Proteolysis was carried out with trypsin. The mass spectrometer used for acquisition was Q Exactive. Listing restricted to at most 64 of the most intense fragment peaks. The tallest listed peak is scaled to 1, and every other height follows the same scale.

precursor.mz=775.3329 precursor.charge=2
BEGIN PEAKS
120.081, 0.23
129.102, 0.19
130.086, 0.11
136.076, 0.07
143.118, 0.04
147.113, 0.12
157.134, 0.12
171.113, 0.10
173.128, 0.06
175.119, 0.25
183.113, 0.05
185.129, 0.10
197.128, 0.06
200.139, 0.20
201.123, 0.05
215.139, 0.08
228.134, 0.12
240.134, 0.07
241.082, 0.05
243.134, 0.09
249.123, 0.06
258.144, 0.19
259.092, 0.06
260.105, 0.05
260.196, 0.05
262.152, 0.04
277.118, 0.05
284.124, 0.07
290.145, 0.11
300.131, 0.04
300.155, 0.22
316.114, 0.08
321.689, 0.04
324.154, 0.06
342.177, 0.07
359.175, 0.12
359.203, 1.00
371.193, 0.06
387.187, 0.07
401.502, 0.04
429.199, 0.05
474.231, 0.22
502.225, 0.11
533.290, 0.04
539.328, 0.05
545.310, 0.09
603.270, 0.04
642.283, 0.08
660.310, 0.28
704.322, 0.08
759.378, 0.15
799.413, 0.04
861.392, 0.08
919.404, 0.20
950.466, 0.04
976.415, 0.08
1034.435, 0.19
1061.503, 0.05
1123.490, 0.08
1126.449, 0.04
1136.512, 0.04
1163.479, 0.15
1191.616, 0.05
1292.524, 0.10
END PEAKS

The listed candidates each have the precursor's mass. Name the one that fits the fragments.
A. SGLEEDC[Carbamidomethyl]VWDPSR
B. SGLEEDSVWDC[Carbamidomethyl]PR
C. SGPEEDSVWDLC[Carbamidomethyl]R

SGLEEDC[Carbamidomethyl]VWDPSR, labeled A.

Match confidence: confident, 99%
Peaks accounted for: {"y1": 175.12, "y2": 262.15, "y3": 359.20, "y4": 474.23, "y5": 660.31, "y6": 759.38, "y7": 919.40, "y8": 1034.44, "y9": 1163.48, "y10": 1292.52, "b3": 258.14, "b4": 387.19, "y3-NH3": 342.18, "b3-H2O": 240.13, "internal GL-CO": 143.12, "internal GL": 171.11, "internal LE-CO": 215.14, "internal EE-H2O": 241.08, "internal LE": 243.13, "internal EE": 259.09, "internal C[Carbamidomethyl]V": 260.11, "internal GLE": 300.16, "internal GLEE": 429.20}